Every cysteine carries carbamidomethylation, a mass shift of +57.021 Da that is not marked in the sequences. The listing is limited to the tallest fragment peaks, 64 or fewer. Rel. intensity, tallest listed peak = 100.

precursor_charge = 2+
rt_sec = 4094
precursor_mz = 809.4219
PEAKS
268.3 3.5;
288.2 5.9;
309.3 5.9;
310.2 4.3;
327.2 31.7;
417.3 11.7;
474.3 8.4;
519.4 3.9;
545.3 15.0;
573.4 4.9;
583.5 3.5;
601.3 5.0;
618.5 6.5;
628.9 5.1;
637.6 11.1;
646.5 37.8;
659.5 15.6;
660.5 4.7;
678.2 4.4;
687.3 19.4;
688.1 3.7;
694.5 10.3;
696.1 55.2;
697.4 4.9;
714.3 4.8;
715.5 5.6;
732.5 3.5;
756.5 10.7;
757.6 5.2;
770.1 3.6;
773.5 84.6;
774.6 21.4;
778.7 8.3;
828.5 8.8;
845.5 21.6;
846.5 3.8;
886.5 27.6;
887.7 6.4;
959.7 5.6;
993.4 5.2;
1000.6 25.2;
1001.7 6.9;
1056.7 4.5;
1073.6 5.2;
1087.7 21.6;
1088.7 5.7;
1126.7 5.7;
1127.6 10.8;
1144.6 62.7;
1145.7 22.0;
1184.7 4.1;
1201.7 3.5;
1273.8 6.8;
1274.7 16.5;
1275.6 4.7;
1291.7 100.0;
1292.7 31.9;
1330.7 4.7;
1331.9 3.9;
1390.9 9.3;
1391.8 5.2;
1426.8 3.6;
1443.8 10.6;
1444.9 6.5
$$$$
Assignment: NLVFGSNINNQEIR, near certain
Modifications: none | Formula: C69H112N22O23 | Share of listed intensity explained: 89% | Bonds covered: 12 of 13 | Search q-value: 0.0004 | From protein: Uncharacterized protein (mhp275, Q601C7) | Residues: 435-448
Peak labels: y11 1291.7 | y6 773.5 | y10 1144.6 | y12 2+ 696.1 | y11 2+ 646.5 | y11 isotope 1292.7 | b3 327.2 | y7 886.5 | y8 1000.6 | y10 isotope 1145.7 | b8 845.5 | y9 1087.7 | y6 isotope 774.6 | y11-NH3 1274.7 | y5 659.5 | y4 545.3 | y3 417.3 | y11-H2O 2+ 637.6 | y10-NH3 1127.6 | y6-NH3 756.5 | b13 1443.8 | y12 1390.9 | b8-NH3 828.5 | b4 474.3 | y8 isotope 1001.7 | y11-H2O 1273.8 | b6 618.5 | b13 isotope 1444.9 | y7 isotope 887.7 | y2 288.2 | b3-H2O 309.3 | y10-H2O 1126.7 | y9 isotope 1088.7 | b7-NH3 715.5 | y12 isotope 1391.8 | b10 1073.6 | y6-NH3 isotope 757.6 | b6-NH3 601.3 | b12 1330.7 | y11-NH3 isotope 1275.6 | y5 isotope 660.5 | b10-NH3 1056.7 | b11-NH3 1184.7 | b12 isotope 1331.9 | b8 isotope 846.5 | b13-NH3 1426.8 | b11 1201.7 | b7 732.5

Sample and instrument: Organisms in this study: Mesomycoplasma hyopneumoniae 232 and Mycoplasma feriruminatoris. Conditions of this sample: strain: 232; material: cells; medium: Hayflick medium without glucose with 0.5% sodium pyruvate; time: 48 h growth. Digestion: trypsin. Acquisition details: instrument LTQ Orbitrap Velos, fragmentation CID. Fragment m/z values are accurate only to about 0.5.